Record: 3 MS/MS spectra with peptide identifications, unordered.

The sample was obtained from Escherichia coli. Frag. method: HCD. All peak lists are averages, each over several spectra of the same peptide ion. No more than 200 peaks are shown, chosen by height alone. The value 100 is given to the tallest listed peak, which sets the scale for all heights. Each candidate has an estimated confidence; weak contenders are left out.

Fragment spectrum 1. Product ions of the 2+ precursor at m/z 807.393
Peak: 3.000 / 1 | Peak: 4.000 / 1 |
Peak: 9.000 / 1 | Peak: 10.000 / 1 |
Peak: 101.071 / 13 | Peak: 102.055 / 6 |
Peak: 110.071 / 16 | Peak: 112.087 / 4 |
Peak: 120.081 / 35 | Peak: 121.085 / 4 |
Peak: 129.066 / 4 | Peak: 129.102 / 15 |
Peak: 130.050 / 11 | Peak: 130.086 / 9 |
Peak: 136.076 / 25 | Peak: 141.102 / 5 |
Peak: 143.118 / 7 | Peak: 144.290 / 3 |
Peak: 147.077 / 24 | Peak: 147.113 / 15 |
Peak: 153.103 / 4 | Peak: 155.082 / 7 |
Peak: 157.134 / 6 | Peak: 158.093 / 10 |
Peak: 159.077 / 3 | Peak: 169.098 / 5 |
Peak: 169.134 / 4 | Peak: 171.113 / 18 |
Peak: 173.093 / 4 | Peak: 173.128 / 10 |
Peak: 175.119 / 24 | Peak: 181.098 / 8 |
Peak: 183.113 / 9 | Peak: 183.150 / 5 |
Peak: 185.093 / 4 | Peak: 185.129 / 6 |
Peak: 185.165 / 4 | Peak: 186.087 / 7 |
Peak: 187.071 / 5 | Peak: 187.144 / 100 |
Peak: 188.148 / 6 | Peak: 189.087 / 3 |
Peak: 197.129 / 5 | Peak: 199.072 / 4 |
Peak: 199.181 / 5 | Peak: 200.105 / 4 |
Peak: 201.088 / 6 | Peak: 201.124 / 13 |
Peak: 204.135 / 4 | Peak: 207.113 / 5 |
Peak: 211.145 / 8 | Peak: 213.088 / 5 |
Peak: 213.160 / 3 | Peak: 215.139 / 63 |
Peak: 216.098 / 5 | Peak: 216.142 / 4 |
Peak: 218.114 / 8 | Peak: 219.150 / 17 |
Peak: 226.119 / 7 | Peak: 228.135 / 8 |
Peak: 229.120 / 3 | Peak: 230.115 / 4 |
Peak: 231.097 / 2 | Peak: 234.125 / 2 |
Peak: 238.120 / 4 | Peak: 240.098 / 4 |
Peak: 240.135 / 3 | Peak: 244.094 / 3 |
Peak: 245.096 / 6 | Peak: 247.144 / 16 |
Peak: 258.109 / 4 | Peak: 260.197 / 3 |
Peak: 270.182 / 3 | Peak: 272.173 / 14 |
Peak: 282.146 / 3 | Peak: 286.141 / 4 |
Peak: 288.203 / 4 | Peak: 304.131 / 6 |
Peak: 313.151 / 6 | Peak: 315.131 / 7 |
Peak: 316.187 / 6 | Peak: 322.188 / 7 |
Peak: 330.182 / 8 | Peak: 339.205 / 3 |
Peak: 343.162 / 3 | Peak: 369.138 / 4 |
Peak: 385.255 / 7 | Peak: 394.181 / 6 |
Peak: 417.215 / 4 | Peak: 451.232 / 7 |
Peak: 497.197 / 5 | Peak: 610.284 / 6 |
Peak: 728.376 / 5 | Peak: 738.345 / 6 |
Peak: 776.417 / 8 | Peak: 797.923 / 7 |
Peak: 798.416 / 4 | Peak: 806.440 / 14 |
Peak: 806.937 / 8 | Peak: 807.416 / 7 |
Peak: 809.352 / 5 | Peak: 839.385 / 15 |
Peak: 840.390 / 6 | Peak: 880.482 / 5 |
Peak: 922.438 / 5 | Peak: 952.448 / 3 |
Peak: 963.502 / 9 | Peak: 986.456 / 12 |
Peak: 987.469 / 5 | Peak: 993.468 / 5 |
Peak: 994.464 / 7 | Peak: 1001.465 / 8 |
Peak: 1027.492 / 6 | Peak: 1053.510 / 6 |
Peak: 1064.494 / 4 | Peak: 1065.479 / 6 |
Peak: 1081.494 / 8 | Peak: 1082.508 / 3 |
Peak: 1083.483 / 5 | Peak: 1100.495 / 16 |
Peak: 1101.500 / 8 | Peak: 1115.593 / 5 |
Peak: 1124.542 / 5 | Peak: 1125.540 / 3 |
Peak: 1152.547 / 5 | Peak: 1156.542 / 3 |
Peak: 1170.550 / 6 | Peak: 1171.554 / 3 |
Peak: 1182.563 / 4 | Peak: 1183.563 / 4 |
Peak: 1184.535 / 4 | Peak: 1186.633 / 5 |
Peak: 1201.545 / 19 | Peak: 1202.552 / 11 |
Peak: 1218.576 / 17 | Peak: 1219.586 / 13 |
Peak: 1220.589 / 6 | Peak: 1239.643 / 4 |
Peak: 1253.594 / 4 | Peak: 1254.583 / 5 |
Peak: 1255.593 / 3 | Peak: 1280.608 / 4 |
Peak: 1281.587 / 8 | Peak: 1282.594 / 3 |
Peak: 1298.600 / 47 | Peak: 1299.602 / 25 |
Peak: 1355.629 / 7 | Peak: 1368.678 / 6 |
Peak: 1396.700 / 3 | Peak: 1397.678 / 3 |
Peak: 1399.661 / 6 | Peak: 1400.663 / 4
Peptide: TLTPTNFTQLQEAQ, carrying a sodium ion in place of a proton (+21.982 Da) at an undetermined site
Probability: 0.99
Fragment assignments: immonium Q at 101.071, immonium F at 120.081, immonium F isotope at 121.085, y1-H2O+ at 129.066, y1-NH3+ at 130.050, y1+ at 147.077, a2+ at 187.144, a2+ isotope at 188.148, b2-H2O+ at 197.129, y2-H2O+ at 200.105, y2-NH3+ at 201.088, b2+ at 215.139, int TN at 216.098, b2+ isotope at 216.142, y2+ at 218.114, int TQ at 230.115, int PTN at 313.151, b3+ at 316.187, y3+ at 369.138, y4+ at 497.197, y5+ at 610.284, y6+ at 738.345, y7+ at 839.385, y7+ isotope at 840.390, y8+ at 986.456, y8+ isotope at 987.469, y9+ at 1100.495, y9+ isotope at 1101.500, y10+ at 1201.545, y10+ isotope at 1202.552, y11+ at 1298.600, y11+ isotope at 1299.602

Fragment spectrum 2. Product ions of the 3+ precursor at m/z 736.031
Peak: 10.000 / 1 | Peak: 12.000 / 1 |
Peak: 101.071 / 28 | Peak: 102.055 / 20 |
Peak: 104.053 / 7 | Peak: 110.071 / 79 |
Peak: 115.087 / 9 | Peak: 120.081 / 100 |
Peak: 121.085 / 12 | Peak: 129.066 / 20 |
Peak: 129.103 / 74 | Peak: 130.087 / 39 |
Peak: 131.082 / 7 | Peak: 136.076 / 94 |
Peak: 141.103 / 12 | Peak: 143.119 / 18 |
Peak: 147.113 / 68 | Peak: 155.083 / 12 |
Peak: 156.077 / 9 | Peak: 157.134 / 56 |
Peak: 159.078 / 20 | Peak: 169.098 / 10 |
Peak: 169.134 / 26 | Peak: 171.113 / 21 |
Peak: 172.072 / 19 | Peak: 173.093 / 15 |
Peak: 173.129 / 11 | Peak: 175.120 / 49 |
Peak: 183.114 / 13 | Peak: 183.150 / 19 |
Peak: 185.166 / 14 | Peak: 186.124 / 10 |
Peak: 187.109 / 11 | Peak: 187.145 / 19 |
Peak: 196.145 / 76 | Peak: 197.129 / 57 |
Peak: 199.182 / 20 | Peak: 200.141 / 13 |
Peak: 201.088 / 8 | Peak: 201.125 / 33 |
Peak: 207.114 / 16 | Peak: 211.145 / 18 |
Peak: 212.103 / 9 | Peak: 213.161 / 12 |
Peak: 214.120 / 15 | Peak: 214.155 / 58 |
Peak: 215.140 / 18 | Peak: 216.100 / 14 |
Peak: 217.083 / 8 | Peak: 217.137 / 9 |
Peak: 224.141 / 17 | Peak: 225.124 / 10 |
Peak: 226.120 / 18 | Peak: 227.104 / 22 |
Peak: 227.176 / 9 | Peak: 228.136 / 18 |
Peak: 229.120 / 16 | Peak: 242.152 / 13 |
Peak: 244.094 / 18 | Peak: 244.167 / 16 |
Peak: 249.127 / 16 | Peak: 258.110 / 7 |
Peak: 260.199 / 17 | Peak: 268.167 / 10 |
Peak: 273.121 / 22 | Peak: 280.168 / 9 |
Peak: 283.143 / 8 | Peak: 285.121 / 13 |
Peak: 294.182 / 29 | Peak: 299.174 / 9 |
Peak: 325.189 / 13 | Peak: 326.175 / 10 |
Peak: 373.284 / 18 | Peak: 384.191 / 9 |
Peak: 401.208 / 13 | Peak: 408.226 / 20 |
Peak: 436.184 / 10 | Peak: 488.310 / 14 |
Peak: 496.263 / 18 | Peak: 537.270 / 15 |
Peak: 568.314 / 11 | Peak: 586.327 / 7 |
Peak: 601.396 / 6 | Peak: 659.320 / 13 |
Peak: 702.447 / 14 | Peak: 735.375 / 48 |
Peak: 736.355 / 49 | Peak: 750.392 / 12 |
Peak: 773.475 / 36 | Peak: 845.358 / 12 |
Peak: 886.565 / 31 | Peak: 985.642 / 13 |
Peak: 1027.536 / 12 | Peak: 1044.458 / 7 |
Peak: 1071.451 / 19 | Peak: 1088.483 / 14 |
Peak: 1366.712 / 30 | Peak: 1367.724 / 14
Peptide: QITGNYYPELAALNVENFK, carrying a sodium ion in place of a proton (+21.982 Da) at an undetermined site
Probability: 0.90
Fragment assignments: a1+ at 101.071, immonium E at 102.055, immonium F at 120.081, immonium F isotope at 121.085, y1-H2O+ at 129.103, y1-NH3+ at 130.087, immonium Y at 136.076, y1+ at 147.113, a2+ at 214.155, b2-H2O+ at 224.141, b2-NH3+ at 225.124, b2+ at 242.152, int TGN at 273.121, y2+ at 294.182, int ALN at 299.174, b3-H2O+ at 325.189, b3-NH3+ at 326.175, y3+ at 408.226, int TGNY at 436.184, b5-H2O+ at 496.263, y4+ at 537.270, b6-H2O+ at 659.320, y6+ at 750.392, b9-NH3+ at 1071.451, b9+ at 1088.483, y12+ at 1366.712, y12+ isotope at 1367.724

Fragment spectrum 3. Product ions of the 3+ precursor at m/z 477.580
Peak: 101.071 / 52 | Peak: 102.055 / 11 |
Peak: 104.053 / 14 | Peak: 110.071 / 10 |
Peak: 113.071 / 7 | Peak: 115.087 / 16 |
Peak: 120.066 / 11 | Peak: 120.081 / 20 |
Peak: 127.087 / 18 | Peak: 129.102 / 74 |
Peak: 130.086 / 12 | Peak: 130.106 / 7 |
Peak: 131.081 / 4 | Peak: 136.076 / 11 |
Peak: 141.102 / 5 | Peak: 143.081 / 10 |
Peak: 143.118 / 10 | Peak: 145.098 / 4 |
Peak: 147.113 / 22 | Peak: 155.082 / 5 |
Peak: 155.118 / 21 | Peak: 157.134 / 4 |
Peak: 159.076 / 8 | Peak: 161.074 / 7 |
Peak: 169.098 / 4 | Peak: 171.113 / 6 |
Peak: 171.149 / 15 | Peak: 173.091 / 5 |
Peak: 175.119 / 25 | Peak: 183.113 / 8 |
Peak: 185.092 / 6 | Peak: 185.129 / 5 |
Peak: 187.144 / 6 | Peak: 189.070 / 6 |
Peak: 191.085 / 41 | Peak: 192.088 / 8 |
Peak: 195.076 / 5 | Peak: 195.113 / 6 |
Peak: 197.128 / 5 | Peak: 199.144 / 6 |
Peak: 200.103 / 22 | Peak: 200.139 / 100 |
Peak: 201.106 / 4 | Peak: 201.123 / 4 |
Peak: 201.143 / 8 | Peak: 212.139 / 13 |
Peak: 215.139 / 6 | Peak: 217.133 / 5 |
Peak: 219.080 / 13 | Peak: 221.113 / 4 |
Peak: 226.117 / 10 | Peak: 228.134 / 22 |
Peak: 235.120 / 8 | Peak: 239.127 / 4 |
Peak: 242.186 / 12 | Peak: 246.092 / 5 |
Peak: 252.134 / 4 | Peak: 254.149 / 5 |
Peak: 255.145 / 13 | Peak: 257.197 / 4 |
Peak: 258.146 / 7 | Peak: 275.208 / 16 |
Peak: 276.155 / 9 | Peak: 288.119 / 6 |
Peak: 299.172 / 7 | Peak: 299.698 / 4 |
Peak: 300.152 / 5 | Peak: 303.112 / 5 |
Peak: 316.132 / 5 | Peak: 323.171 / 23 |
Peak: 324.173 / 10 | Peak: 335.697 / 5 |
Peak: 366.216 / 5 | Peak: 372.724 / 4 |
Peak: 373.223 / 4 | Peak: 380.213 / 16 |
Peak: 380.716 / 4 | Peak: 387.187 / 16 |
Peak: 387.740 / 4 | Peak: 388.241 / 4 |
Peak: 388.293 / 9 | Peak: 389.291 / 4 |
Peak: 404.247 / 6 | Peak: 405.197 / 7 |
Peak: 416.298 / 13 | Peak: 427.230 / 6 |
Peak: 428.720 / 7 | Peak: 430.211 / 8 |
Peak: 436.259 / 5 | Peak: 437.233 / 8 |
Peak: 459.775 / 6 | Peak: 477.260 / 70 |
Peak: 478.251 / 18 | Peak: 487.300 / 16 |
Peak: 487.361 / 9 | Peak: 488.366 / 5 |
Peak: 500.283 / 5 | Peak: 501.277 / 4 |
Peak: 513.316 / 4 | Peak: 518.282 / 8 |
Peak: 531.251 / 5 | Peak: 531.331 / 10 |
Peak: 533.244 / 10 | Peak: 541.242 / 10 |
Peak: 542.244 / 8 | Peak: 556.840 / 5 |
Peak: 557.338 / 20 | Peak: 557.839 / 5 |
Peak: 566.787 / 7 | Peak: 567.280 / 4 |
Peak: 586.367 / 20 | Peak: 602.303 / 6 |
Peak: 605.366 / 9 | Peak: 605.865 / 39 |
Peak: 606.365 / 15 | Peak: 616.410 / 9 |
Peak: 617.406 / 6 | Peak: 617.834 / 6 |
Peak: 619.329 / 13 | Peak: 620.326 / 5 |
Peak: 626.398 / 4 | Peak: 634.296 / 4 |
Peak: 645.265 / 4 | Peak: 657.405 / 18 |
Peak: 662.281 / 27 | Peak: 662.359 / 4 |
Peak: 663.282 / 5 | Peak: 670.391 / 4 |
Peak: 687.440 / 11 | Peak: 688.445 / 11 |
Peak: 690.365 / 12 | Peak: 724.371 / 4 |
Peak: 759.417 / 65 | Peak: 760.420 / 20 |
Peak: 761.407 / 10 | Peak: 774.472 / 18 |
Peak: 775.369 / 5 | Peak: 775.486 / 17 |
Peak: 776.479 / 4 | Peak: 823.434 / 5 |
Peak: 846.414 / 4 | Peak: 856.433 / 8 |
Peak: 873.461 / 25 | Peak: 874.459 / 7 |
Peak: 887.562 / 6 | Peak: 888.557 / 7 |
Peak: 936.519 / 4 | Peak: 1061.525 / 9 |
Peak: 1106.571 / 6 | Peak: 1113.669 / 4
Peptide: [+57.0215]-AVAAGMNPMDLKR
Probability: 0.99
Fragment assignments: a1+ at 101.071, immonium M at 104.053, y1+ at 175.119, int AAG at 200.103, a2+ at 200.139, int AAG isotope at 201.106, a2+ isotope at 201.143, b2+ at 228.134, b3+ at 299.172, int GMN at 303.112, y5-NH3++ at 323.171, y6++ at 380.213, y6++ isotope at 380.716, y3+ at 416.298, b5+ at 427.230, y7-NH3++ at 428.720, y7++ at 437.233, y4-H2O+ at 513.316, y10++ at 566.787, y10++ isotope at 567.280, y11++ at 602.303, y5+ at 662.359, y6+ at 759.417, y6+ isotope at 760.420, y7-NH3+ at 856.433, y7+ at 873.461, y7+ isotope at 874.459, y9+ at 1061.525